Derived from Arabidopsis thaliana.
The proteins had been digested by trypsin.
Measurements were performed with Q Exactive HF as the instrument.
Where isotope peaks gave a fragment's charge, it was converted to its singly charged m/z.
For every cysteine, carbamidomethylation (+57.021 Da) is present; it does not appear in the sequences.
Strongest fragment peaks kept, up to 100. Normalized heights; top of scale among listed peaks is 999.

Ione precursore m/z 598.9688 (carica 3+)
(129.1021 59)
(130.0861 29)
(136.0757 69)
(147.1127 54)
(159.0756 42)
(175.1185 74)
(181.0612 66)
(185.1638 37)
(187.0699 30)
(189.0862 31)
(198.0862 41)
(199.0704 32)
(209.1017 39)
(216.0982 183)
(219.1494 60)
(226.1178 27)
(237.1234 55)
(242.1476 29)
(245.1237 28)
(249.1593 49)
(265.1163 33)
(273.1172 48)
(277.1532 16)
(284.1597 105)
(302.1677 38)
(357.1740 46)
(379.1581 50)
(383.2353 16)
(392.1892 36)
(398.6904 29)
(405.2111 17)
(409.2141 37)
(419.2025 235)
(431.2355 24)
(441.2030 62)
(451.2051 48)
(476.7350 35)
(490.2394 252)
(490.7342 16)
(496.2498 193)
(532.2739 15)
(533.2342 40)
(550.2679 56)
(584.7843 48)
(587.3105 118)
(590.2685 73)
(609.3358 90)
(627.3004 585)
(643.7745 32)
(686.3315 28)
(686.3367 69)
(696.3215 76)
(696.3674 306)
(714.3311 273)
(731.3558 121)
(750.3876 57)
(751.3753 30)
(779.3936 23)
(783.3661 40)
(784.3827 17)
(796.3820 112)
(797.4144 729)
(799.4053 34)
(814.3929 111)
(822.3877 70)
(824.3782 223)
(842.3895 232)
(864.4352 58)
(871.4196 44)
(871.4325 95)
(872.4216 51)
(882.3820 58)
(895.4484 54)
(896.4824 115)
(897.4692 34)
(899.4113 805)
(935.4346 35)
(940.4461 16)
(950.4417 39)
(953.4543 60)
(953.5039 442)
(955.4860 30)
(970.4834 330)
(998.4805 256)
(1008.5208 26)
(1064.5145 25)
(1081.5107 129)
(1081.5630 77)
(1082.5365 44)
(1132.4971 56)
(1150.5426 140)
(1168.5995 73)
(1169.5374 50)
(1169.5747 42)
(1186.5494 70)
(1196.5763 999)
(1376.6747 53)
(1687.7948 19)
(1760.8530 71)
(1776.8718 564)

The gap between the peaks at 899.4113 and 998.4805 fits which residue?
Taking the difference yields 99.0692, in agreement with valine (V), residue mass 99.0684.

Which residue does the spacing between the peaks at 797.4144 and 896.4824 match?
Gap of 99.0680 observed, consistent with residue mass 99.0684 for valine (V).

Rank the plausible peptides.
RFDAHSQGVTSLSFSR
ID confidence: 0.99

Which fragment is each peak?
175.1185 y1, 409.2141 y3, 496.2498 y4, 609.3358 y5, 696.3674 y6, 797.4144 y7, 896.4824 y8, 953.5039 y9, 1081.5630 y10, 1168.5995 y11, 419.2025 b3, 490.2394 b4, 627.3004 b5, 714.3311 b6, 842.3895 b7, 899.4113 b8, 998.4805 b9, 550.2679 b10^2, 1186.5494 b11, 245.1237 y2-17, 392.1892 y3-17, 532.2739 y10-18^2, 696.3215 b6-18, 824.3782 b7-18, 882.3820 b8-17, 441.2030 b8-18^2, 490.7342 b9-18^2, 1081.5107 b10-18, 1169.5374 b11-17, 584.7843 b11-18^2, 686.3367 a6, 814.3929 a7, 871.4196 a8, 970.4834 a9, 159.0756 DA-28 internal, 187.0699 DA internal, 189.0862 TS internal, 198.0862 SQ-18 internal, 209.1017 AH internal, 216.0982 SQ internal, 273.1172 SQG internal

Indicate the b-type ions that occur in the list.
b3, b4, b5, b6, b7, b8, b9, b10 and b11.

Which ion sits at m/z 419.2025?
Ion b3 is the peak at m/z 419.2025: the first 3 residues (RFD), charge 1+.

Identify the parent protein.
Suppressor of mec-8 and unc-52 protein homolog 1 (SMU1, Q8W117), residues 300 to 315 (other genes whose proteins hold it: 2).